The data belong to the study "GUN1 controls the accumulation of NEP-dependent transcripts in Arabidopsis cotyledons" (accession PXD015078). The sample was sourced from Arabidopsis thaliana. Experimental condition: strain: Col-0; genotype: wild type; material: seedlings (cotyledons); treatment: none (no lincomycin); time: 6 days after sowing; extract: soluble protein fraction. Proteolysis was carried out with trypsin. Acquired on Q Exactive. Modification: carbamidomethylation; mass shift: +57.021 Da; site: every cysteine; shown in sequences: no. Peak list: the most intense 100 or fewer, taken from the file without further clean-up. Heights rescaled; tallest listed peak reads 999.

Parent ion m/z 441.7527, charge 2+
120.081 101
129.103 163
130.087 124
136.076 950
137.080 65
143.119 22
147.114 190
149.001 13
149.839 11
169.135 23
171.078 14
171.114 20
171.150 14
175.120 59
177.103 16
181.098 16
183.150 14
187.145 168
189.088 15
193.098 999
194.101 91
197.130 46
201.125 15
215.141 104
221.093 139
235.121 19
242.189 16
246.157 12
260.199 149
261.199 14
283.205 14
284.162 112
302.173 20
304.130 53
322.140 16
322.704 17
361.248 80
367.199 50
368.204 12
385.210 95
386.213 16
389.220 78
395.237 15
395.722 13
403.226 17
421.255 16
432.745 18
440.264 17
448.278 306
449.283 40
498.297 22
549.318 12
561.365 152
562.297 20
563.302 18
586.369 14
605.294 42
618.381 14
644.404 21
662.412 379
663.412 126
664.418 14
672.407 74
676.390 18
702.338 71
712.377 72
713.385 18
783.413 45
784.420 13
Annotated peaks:
147.114,y1 +K
260.199,y2 +L
361.248,y3 +T
448.278,y4 +S
561.365,y5 +L
662.412,y6 +T
221.093,b2 +GY
322.140,b3 +T
129.103,y1-H2O
130.087,y1-NH3
242.189,y2-H2O
644.404,y6-H2O
322.704,y6-H2O++
304.130,b3-H2O
605.294,b6-H2O
193.098,a2
432.745,precursor-H2O++
171.078,int ST-H2O
187.145,int TL-CO
189.088,int ST
197.130,int TL-H2O
201.125,int LS
215.141,int TL
284.162,int TLS-H2O
302.173,int TLS
136.076,imm(Y)
137.080,imm(Y) isotope
194.101,a2 isotope
449.283,y4 isotope
663.412,y6 isotope
664.418,y6 2nd isotope
Putative IDs: {"GYTLSTLK": "tentative", "GYTISTLK": "tentative"}
Measured neutral mass: 881.491 Da